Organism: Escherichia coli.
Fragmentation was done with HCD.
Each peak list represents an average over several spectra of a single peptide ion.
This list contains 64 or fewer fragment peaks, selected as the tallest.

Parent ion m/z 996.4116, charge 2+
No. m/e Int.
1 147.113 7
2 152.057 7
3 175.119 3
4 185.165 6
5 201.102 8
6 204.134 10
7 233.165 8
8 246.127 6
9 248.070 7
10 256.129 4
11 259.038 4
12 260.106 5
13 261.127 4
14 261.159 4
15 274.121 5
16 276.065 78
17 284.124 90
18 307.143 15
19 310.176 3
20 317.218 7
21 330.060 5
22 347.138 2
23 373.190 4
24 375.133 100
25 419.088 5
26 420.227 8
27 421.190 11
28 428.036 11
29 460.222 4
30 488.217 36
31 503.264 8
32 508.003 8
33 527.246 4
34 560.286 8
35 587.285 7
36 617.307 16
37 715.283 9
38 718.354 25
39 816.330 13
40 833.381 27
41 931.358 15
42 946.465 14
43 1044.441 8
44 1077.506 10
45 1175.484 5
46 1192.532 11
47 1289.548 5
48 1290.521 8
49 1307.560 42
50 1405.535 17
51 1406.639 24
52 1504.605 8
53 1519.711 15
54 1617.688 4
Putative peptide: DC(cam)VLVDDMIDTGGT(ph)LC(cam)K
Match confidence: almost certain
Competing matches: none in contention
Calculated monoisotopic mass: 1990.8087 Da | Bond coverage: 12 of 16 | Source protein: Ribose-phosphate pyrophosphokinase (prs, P0A717) | Location: 215-231 | Species: Escherichia coli | Stretches of unproven order: D1-C2, G12-T14
Fragment ions: y1 (147.11); int LC(cam)-CO (246.13); a2 (248.07); int C(cam)V (260.11); int LC(cam) (274.12); b2 (276.07); y2 (307.14); a3 (347.14); int C(cam)VL (373.19); b3 (375.13); y3 (420.23); a4 (460.22); b4 (488.22); y4-H3PO4 (503.26); y5-H3PO4 (560.29); b5 (587.29); y6-H3PO4 (617.31); y6 (715.28); y7-H3PO4 (718.35); y7 (816.33); y8-H3PO4 (833.38); y8 (931.36); y9-H3PO4 (946.47); y9 (1044.44); y10-H3PO4 (1077.51); y10 (1175.48); y11-H3PO4 (1192.53); y12-H3PO4 (1307.56); y12 (1405.54); y13-H3PO4 (1406.64); y13 (1504.61); y14-H3PO4 (1519.71); y14 (1617.69)